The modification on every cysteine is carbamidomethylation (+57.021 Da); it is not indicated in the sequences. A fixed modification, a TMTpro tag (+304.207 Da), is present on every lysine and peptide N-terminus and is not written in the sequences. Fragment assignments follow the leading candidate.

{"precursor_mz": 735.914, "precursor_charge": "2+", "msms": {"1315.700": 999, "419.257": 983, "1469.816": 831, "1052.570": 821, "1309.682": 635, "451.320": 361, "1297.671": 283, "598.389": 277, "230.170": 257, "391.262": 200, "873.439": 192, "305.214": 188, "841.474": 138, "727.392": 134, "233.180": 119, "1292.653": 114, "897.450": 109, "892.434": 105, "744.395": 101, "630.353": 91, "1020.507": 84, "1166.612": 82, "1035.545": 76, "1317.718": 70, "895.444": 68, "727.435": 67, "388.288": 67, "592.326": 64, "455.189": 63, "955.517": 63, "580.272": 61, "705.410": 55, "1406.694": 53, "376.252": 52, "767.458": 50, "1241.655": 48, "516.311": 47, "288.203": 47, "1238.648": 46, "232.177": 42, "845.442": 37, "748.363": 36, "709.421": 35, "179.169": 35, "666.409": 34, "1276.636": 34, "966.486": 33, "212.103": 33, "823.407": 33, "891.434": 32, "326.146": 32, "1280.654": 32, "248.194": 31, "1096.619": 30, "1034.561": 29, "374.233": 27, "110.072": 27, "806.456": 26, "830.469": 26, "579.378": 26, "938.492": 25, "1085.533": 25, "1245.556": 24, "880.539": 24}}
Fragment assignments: 212.10 int PN | 305.21 whole tag | 326.15 int PNN | 391.26 a1 | 419.26 b1 | 451.32 y1 | 455.19 int PNNE | 516.31 b2 | 598.39 y2 | 630.35 b3 | 709.42 y3-H2O | 727.44 y3 | 744.40 b4 | 841.47 y4 | 845.44 a5 | 873.44 b5 | 938.49 y5-NH3 | 955.52 y5 | 1020.51 b6 | 1034.56 y6-H2O | 1035.55 y6-NH3 | 1052.57 y6
Leading candidate: NPNNEFK
Confidence: 0.99
Intensity explained: 44%
From protein: Thioredoxin domain-containing protein 17 (TXNDC17, A0A9F2N5E9)
Organism: Python bivittatus

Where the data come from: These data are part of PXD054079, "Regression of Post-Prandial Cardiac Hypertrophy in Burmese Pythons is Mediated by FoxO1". The origin of the sample is Python bivittatus. Sample conditions: material: heart ventricle tissue; mixed: pooled feeding timepoints (TMT multiplex). Digested with trypsin. Analysis was carried out on Q Exactive HF-X. These are deconvoluted peaks, so an ion of higher charge, the precursor included, can appear at its 1+ m/z.